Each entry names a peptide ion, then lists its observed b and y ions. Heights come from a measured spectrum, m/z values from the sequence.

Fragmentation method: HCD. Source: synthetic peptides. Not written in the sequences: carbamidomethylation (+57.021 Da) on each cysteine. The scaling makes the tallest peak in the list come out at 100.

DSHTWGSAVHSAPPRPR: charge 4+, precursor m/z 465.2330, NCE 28
175.119 4 y1
203.066 2 b2
272.172 4 y2
306.507 52 y8 3+
311.693 8 y5 2+
339.530 14 y9 3+
340.125 10 b3
347.211 8 y6 2+
363.209 7 y10 3+
390.727 58 y7 2+
392.220 6 y11 3+
411.227 9 y12 3+
421.675 2 b8 2+
441.173 10 b4
459.257 100 y8 2+
473.253 18 y13 3+
506.936 16 y14 3+
508.791 18 y9 2+
525.326 2 y4
529.587 1 b15 3+
539.739 2 b10 2+
544.310 9 y10 2+
552.622 7 y15 3+
583.255 2 b11 2+
587.826 8 y11 2+
616.336 63 y12 2+
622.378 5 y5
627.252 2 b5
684.274 4 b6
693.415 2 y6
709.376 7 y13 2+
759.900 2 y14 2+
771.306 5 b7
780.448 3 y7
842.343 13 b8
941.411 7 b9

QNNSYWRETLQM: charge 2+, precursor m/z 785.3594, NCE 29
150.058 27 y1
243.109 35 b2
278.117 94 y2
777.392 42 y6
963.472 91 y7
1126.535 41 y8
1179.518 34 b9
1213.567 34 y9
1292.602 100 b10
1327.610 79 y10

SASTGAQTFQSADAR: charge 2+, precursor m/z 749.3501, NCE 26
159.076 21 b2
175.119 7 y1
246.108 12 b3
246.156 43 y2
347.156 3 b4
361.183 15 y3
404.178 7 b5
432.220 11 y4
475.215 15 b6
512.246 6 y9 2+
519.252 50 y5
547.765 3 y10 2+
576.276 4 y11 2+
603.273 12 b7
626.799 25 y12 2+
647.311 45 y6
670.315 28 y13 2+
704.321 9 b8
705.834 2 y14 2+
794.379 65 y7
851.389 4 b9
895.427 100 y8
979.448 5 b10
1023.485 82 y9
1066.480 2 b11
1094.522 35 y10
1151.544 60 y11
1252.592 17 y12
1339.624 9 y13

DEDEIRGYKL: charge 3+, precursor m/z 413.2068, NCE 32
132.102 100 y1
245.077 40 b2
260.197 25 y2
318.695 45 y5 2+
375.237 27 y6 2+
439.758 22 y7 2+
480.282 7 y4
497.272 40 y8 2+
636.383 18 y5
749.467 16 y6

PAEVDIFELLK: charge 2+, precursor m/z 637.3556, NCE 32
147.113 26 y1
169.097 100 b2
260.197 24 y2
298.140 96 b3
373.281 22 y3
397.208 25 b4
502.324 16 y4
512.235 28 b5
625.319 8 b6
649.392 28 y5
762.476 25 y6
772.388 8 b7
877.503 66 y7
901.430 20 b8
976.571 58 y8
1014.514 7 b9
1105.614 84 y9
1176.651 79 y10